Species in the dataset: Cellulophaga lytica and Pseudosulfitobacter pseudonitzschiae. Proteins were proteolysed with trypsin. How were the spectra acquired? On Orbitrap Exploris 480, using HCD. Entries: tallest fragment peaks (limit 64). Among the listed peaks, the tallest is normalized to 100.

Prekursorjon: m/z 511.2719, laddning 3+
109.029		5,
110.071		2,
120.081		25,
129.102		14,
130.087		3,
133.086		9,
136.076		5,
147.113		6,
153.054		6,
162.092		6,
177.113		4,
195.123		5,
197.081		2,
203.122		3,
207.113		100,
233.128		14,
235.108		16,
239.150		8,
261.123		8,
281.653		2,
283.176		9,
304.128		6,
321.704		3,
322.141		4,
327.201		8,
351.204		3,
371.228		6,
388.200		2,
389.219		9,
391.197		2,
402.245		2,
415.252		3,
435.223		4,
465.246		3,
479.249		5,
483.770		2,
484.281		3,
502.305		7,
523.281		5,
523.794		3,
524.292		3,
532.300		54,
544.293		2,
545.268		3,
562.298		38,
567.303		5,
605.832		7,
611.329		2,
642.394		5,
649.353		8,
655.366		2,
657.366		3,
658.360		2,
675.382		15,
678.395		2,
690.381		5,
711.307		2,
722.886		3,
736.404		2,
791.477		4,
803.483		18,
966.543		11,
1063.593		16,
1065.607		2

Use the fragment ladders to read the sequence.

Precursor m/z 511.2719, charge 3+, neutral mass 1530.794 Da.

Beginning at water plus a proton (19.018), read the y ions from the C-terminus:
y1 147.113: +128.095 = K
y3 351.204: +204.091 = a gap that could be F + G
y4 465.246: +114.042 = N
y5 562.298: +97.052 = P
y6 675.382: +113.084 = L/I
y7 803.483: +128.101 = K
y8 966.543: +163.060 = Y
y9 1063.593: +97.050 = P
Beyond the last y ion, up to the whole peptide (MH+): 468.21 = an unread stretch

Take a proton (1.007) as the start and read the b series from the N-terminus:
b2 235.108: +234.101 = a gap that could be A + Y, or F + S, or H + P
b3 322.141: +87.033 = S

Across the two ladders, b 322.141 to the complement of y 1063.593: 147.07 = F

Sequence with mass gaps: [gap 234.101]SFPYKLPN[gap 204.091]K. Read L as L or I.

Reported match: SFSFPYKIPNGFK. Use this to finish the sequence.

234.101 Da is SF, whose residues add up to 234.100.
204.091 Da is GF, whose residues add up to 204.090.
Whole peptide: calculated 1530.787 Da, measured 1530.794.

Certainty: very high
Matched peaks: 147.113 [y1]; 351.204 [y3]; 465.246 [y4]; 233.128 [y4++]; 562.298 [y5]; 281.653 [y5++]; 675.382 [y6]; 803.483 [y7]; 402.245 [y7++]; 966.543 [y8]; 483.770 [y8++]; 1063.593 [y9]; 532.300 [y9++]; 605.832 [y10++]; 649.353 [y11++]; 722.886 [y12++]; 235.108 [b2]; 322.141 [b3]; 129.102 [y1-H2O]; 130.087 [y1-NH3]; 545.268 [y5-NH3]; 658.360 [y6-NH3]; 523.794 [y9-NH3++]; 304.128 [b3-H2O]; 711.307 [b6-H2O]; 207.113 [a2]; 261.123 [int PY]; 389.219 [int PYK]; 502.305 [int PYKI]; 120.081 [immonium F]; 136.076 [immonium Y]; 524.292 [y9-NH3++ 13C]